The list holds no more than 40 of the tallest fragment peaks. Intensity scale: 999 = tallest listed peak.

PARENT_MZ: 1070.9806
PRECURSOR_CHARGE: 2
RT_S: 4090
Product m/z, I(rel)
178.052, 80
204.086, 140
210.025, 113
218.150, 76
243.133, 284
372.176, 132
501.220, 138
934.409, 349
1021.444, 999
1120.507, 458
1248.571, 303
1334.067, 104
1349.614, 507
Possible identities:
- LEEEYQTQVSGTDQEADAK 0.99
Modifications: none; Formula: C88H137N23O39; Calculated mass: 2139.9444 Da; Mass error: +1.0 ppm; Share of listed intensity explained: 88%; Bonds covered: 9 of 18; Order taken from the database: L1-E2, Y5-Q6, G11-D17, A18-K19
Labelled peaks:
- y2, 218.150
- y9, 934.409
- y12, 1248.571
- y13, 1349.614
- b2, 243.133
- b3, 372.176
- b4, 501.220
- b8, 1021.444
- b9, 1120.507

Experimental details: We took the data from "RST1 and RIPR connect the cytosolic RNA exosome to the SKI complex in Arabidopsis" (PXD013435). Taxonomy: Arabidopsis thaliana. Recorded for this sample: strain: Col-0; material: flower buds. The digestion used trypsin. These spectra were measured on Q Exactive.